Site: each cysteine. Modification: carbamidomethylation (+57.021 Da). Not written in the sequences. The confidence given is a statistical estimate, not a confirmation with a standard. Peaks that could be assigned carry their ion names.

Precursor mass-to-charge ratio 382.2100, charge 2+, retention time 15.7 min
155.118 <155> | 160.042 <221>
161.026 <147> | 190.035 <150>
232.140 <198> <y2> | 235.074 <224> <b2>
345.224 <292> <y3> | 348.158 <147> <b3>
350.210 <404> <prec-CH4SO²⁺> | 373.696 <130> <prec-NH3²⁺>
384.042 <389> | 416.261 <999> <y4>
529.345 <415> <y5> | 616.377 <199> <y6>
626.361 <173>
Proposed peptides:
- M[Oxidation]SIALGR	0.99
Mods: oxidation on M1
Cleavages seen: 5 of 6
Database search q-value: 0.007
Stretches of unproven order: G6-R7

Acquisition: Sample details: material: biological traces on historical clothing; extract: SDS-PAGE single band, trypsin digest. Digested with trypsin. The mass spectrometer was Orbitrap Astral.